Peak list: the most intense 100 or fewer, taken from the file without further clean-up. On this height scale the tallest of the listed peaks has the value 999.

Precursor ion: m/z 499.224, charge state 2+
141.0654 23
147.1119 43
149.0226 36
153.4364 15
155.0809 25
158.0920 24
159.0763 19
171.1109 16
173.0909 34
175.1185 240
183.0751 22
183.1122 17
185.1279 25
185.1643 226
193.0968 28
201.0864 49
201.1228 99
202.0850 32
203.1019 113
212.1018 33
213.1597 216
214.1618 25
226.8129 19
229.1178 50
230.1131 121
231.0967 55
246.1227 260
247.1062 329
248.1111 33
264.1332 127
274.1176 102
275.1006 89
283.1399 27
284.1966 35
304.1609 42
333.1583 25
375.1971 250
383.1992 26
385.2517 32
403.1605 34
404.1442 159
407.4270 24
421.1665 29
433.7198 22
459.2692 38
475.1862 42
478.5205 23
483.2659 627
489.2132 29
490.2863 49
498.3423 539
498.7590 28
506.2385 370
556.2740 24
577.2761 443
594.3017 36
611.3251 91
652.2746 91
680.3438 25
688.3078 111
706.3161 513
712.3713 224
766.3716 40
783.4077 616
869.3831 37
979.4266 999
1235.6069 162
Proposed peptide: QYEAMAER, probability 0.99
Modifications: none | Matched intensity: 31% | Cleavages seen: 7 of 7 | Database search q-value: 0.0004 | Protein's organism: Homo sapiens | Termini: one end was not made by the enzyme | Order taken from the database: none
Annotated peaks:
158.09 y1-NH3
175.12 y1
264.13 a2
274.12 b2-H2O
275.10 b2-NH3
304.16 y2
375.20 y3
403.16 b3-H2O
404.14 b3-NH3
421.17 b3
475.19 b4-NH3
489.21 y4-NH3
506.24 y4
577.28 y5
688.31 y6-H2O
706.32 y6
869.38 y7

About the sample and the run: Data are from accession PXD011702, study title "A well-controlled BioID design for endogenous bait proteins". The sample was sourced from Homo sapiens. Conditions of this sample: strain: HCT116; material: cells; treatment: doxorubicin and biotin; dose: doxorubicin 1 µM; biotin 50 µM; time: 24 h; medium: McCoy's 5A with dialyzed FBS; extract: streptavidin enrichment of biotinylated proteins. Cleavage enzyme: trypsin. The experiment used Q Exactive as its mass spectrometer. Fragment m/z values are singly charged equivalents where a charge could be assigned, and as recorded otherwise.